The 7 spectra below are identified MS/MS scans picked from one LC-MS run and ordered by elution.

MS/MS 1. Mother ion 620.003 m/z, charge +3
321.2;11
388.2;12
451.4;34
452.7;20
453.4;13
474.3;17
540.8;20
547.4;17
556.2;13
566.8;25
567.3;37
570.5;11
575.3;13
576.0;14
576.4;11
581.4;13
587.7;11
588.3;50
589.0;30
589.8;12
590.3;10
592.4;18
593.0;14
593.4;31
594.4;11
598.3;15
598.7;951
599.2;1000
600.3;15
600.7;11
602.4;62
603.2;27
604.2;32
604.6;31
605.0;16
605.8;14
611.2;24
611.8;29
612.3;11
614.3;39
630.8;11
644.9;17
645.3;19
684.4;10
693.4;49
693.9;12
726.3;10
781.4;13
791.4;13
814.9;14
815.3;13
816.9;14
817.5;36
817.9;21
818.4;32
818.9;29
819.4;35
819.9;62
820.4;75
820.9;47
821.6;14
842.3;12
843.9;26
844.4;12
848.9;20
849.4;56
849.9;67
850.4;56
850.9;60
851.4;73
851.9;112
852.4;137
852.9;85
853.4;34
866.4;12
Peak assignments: 451.4 is y1; 566.8 is b7 2+; 598.7 is y2
Interpretation: [+304.2071]-GQREEVEQM[+15.9949]K[+304.2071]
Assignment confidence: strong
Formula: C65[13C]14H134N18[15N]4O26S | Calculated mass: 1856.9911 Da | Cleavages seen: 3 of 9

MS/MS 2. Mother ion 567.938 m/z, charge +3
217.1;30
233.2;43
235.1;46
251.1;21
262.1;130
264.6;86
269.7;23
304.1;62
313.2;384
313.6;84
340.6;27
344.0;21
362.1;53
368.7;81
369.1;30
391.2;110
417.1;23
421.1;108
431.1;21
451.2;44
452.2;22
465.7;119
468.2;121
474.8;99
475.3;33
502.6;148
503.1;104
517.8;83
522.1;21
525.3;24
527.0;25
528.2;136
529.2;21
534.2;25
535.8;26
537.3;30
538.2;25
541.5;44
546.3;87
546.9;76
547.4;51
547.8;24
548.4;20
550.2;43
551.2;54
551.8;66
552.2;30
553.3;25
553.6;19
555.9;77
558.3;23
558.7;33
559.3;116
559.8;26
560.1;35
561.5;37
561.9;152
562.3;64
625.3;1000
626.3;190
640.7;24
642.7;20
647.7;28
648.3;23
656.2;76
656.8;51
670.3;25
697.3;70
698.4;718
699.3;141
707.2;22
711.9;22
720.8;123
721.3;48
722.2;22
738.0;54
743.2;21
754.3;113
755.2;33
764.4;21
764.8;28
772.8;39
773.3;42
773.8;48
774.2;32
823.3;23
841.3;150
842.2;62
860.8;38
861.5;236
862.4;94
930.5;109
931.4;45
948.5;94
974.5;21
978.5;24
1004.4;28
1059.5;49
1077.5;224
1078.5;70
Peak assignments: 262.1 is y2; 264.6 is y4 2+; 313.2 is y5 2+; 368.7 is y6-H2O 2+; 391.2 is y3; 421.1 is y7 2+; 465.7 is b5-H2O 2+; 468.2 is b1; 474.8 is b5 2+; 502.6 is y8 2+; 528.2 is y4; 529.2 is y4 13C; 625.3 is y5; 626.3 is y5 13C; 698.4 is b3; 699.3 is b3 13C; 720.8 is b9 2+; 754.3 is y6; 755.2 is y6 13C; 764.4 is b10 2+; 841.3 is y7; 842.2 is y7 13C; 861.5 is b4; 862.4 is b4 13C; 930.5 is b5-H2O; 931.4 is b5-H2O 13C; 948.5 is b5; 1004.4 is y8; 1077.5 is b6; 1078.5 is b6 13C
Interpretation: [+304.2071]-YTEYSEPHESR
Assignment confidence: very strong
Formula: C68[13C]7H109N17[15N]2O26 | Calculated mass: 1700.7967 Da | Cleavages seen: 9 of 10

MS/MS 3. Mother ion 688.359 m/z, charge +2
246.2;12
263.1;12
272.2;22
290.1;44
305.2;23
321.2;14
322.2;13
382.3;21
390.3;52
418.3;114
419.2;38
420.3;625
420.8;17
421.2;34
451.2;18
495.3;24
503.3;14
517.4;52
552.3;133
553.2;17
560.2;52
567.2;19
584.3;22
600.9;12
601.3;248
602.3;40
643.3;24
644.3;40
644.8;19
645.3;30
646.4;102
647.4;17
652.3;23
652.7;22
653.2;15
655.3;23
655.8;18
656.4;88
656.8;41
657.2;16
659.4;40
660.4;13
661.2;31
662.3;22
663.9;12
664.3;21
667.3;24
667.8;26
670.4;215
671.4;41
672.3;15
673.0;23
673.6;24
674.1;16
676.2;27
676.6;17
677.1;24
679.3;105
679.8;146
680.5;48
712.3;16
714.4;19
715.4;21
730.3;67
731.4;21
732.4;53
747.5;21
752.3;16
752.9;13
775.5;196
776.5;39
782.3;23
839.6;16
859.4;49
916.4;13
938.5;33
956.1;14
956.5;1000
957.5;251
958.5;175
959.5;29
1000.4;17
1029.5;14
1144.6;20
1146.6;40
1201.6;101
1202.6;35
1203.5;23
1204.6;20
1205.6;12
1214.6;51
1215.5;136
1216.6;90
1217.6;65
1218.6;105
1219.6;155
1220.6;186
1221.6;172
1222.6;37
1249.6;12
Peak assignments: 272.2 is y2-H2O; 290.1 is y2; 420.3 is b1; 517.4 is b2; 643.3 is b4-H2O; 644.3 is y6; 661.2 is b4; 679.3 is parent-H2O 2+; 715.4 is y7; 732.4 is b5; 859.4 is y9; 938.5 is y10-H2O; 956.5 is y10; 957.5 is y10 13C; 1201.6 is b10; 1202.6 is b10 13C
Interpretation: [+304.2071]-DPGSAPSLGDR
Assignment confidence: very strong
Formula: C51[13C]7H95N15[15N]2O21 | Calculated mass: 1374.7064 Da | Cleavages seen: 6 of 10

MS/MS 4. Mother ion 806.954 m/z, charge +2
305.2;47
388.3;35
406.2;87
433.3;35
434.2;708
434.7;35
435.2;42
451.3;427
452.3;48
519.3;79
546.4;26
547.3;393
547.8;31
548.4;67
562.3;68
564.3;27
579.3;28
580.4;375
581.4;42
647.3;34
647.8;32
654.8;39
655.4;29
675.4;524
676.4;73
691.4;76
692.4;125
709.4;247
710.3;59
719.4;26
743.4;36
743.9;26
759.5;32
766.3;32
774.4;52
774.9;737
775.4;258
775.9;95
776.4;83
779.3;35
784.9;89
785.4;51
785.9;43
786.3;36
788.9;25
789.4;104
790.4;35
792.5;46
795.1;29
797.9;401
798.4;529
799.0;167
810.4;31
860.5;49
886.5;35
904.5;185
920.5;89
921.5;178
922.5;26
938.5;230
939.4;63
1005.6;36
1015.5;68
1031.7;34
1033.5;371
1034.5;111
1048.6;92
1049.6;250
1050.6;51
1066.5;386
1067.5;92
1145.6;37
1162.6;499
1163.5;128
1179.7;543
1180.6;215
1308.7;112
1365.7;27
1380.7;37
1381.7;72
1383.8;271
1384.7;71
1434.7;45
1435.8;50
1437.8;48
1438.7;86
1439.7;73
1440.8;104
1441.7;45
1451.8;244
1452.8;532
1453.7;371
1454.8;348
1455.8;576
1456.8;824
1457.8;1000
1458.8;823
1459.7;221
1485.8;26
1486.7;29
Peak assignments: 406.2 is a1; 433.3 is y1-H2O; 434.2 is b1; 451.3 is y1; 452.3 is y1 13C; 519.3 is a2; 547.3 is b2; 562.3 is y2-H2O; 580.4 is y2; 581.4 is y2 13C; 647.3 is a3; 675.4 is b3; 676.4 is b3 13C; 691.4 is y3-H2O; 692.4 is y3-NH3; 709.4 is y3; 710.3 is y3 13C; 775.4 is a4; 785.4 is b4-H2O; 792.5 is y4-H2O; 798.4 is parent-H2O 2+; 810.4 is y4; 886.5 is b5-H2O; 904.5 is b5; 920.5 is y5-H2O; 921.5 is y5-NH3; 922.5 is y5-NH3 13C; 938.5 is y5; 939.4 is y5 13C; 1005.6 is a6; 1015.5 is b6-H2O; 1033.5 is b6; 1034.5 is b6 13C; 1048.6 is y6-H2O; 1049.6 is y6-NH3; 1050.6 is y6-NH3 13C; 1066.5 is y6; 1067.5 is y6 13C; 1145.6 is b7-NH3; 1162.6 is b7; 1163.5 is b7 13C; 1179.7 is y7; 1180.6 is y7 13C
Interpretation: [+304.2071]-EIQQTEEK[+304.2071]
Assignment confidence: very strong
Formula: C57[13C]14H119N13[15N]4O24 | Calculated mass: 1611.8965 Da | Cleavages seen: 7 of 7

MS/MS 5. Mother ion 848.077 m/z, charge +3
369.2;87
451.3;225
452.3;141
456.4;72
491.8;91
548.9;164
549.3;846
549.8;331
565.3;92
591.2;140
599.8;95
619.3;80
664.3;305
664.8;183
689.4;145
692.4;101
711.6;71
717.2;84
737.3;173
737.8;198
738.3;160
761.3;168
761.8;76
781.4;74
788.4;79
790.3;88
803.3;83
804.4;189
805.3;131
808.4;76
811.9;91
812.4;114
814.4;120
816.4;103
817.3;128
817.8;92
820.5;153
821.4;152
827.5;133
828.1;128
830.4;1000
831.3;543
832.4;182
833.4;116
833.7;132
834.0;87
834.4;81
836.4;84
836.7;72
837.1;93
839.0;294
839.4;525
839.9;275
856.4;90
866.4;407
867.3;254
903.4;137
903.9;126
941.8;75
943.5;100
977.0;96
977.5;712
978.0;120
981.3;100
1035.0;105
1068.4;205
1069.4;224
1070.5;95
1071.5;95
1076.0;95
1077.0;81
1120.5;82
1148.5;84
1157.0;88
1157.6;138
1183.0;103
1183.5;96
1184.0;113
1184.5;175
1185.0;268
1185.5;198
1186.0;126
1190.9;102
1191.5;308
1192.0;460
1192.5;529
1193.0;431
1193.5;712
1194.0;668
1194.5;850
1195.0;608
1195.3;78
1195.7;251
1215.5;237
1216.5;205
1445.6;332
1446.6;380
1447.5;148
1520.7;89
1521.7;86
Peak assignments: 369.2 is y6 2+ or b1 2+; 456.4 is b3 2+; 549.3 is b5 2+; 664.3 is b7 2+; 737.3 is y6; 737.8 is b8 2+; 816.4 is y14 2+; 839.4 is b10 2+; 866.4 is y7; 867.3 is y7 13C; 903.4 is y16 2+ or b11 2+; 981.3 is y8; 1068.4 is y9; 1184.5 is b16 2+; 1215.5 is y10; 1216.5 is y10 13C; 1445.6 is y12
Interpretation: [+304.2071]-K[+304.2071]SSADTEFSDEC[+57.0215]TTAER
Assignment confidence: very strong
Formula: C92[13C]14H170N24[15N]4O41S | Calculated mass: 2541.2150 Da | Cleavages seen: 8 of 16

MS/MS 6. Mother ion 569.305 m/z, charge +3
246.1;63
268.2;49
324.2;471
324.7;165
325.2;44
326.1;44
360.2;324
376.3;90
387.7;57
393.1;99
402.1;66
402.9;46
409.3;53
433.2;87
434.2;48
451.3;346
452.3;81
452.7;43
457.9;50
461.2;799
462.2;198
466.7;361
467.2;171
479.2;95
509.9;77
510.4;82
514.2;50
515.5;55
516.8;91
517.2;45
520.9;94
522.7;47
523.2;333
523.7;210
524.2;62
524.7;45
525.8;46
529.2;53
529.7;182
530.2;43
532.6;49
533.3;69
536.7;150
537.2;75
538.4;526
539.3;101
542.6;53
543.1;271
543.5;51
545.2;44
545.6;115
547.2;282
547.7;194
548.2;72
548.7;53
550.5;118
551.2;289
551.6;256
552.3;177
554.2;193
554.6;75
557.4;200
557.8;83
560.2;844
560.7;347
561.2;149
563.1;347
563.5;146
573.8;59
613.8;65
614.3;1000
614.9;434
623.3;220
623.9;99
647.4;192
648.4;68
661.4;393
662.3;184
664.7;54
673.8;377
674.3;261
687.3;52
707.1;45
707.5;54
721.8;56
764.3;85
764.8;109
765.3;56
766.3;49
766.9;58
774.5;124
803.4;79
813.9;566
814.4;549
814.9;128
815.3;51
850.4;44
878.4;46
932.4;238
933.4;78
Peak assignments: 246.1 is y2; 360.2 is y3; 376.3 is b1; 387.7 is y7 2+; 433.2 is b2; 461.2 is y4; 462.2 is y4 13C; 466.7 is b7 2+; 516.8 is y9 2+; 523.2 is b8 2+; 560.2 is y5; 560.7 is y10 2+; 563.5 is parent-H2O 3+; 614.3 is b10-H2O 2+; 623.3 is b10 2+; 661.4 is y6; 662.3 is y6 13C; 673.8 is b11 2+; 674.3 is b5; 774.5 is y7; 803.4 is b6; 932.4 is b7; 933.4 is b7 13C
Interpretation: [+304.2071]-AGPGSEELTVTNAR
Assignment confidence: very strong
Formula: C65[13C]7H121N19[15N]2O26 | Calculated mass: 1704.8967 Da | Cleavages seen: 11 of 13

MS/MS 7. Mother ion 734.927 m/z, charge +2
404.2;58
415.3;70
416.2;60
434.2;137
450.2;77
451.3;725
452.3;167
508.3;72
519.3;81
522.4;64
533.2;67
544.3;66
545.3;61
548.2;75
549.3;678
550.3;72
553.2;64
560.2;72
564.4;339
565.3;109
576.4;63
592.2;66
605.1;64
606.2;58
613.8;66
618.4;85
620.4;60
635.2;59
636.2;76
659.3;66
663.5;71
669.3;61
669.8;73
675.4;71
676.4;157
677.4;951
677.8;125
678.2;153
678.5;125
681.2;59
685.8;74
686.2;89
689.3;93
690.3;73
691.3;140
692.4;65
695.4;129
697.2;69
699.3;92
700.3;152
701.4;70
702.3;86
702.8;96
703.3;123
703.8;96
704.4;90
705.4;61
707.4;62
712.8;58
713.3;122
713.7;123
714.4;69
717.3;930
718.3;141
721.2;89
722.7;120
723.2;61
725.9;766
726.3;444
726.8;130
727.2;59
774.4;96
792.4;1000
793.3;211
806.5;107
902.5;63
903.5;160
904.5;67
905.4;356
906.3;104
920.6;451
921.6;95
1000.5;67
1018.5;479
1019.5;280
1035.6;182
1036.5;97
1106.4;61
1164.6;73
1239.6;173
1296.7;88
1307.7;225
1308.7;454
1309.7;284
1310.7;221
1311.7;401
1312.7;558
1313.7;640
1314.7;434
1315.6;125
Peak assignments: 434.2 is b1; 451.3 is y1; 452.3 is y1 13C; 549.3 is b2; 550.3 is b2 13C; 564.4 is y2; 565.3 is y2 13C; 659.3 is b3-H2O; 677.4 is y3 or b3; 725.9 is parent-H2O 2+; 774.4 is b4-H2O; 792.4 is b4 or y4; 902.5 is y5-H2O; 903.5 is y5-NH3; 904.5 is y5-NH3 13C; 905.4 is b5; 906.3 is b5 13C; 920.6 is y5; 921.6 is y5 13C; 1000.5 is b6-H2O; 1018.5 is b6; 1019.5 is b6 13C; 1035.6 is y6; 1036.5 is y6 13C
Interpretation: [+304.2071]-EDQDLLK[+304.2071]
Assignment confidence: very strong
Formula: C52[13C]14H111N11[15N]4O21 | Calculated mass: 1467.8430 Da | Cleavages seen: 4 of 6

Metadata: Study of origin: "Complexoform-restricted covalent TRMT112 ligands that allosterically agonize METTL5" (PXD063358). Sample from Homo sapiens. Conditions of this sample: strain: Ramos; material: cells; extract: streptavidin enrichment of probe-labelled proteins (protein-directed ABPP); method: TMT multiplex, MS3, Orbitrap; multiplexed conditions: DMSO or competitors FWG-1A, FWG-1B, FWG-2A, FWG-2B (50 µM, 3 h) followed by alkyne probes FWG-3A, FWG-3B, FWG-4A, FWG-4B (10 µM, 1 h); fraction: 04. The proteins had been digested by trypsin. Note that fragmentation was by CID. MS2 resolution: low (0.5 m/z tolerance).